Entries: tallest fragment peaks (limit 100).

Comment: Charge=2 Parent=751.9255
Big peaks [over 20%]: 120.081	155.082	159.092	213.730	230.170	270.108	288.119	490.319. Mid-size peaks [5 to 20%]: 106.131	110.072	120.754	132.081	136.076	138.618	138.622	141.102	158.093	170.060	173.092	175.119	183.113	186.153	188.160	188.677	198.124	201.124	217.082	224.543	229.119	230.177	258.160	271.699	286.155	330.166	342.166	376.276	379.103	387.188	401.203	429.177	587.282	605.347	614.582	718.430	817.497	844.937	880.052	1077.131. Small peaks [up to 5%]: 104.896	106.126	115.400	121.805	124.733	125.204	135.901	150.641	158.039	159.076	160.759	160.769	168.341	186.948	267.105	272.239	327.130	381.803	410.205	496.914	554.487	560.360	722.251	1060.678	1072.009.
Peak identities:
376.276  y1 +K[TMT6plex]
490.319  y2 +N
605.347  y3 +D
718.430  y4 +I
817.497  y5 +V
173.092  b2 +AT
288.119  b3 +D
401.203  b4 +L
587.282  b5 +W
155.082  b2-H2O
270.108  b3-H2O
330.166  internal TDL
159.092  imm. W
230.170  intact tag
Proposed peptide: ATDLWVVIDNK[TMT6plex]
Conf.: 99%
Modified residues: a TMT 6/10/11-plex tag on K11; Chemical formula: C66[13C]4H112N15[15N]O20; Calculated monoisotopic mass: 1501.8343 Da; Share of listed intensity explained: 49%; Bond coverage: 9 of 10; Observed mass: 1501.836 Da; Order not shown by the fragments: A1-T2

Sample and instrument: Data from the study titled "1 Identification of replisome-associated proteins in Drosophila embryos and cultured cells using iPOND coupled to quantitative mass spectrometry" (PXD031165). Organism(s): Drosophila melanogaster. The digest was prepared with trypsin. Fragmentation type: HCD.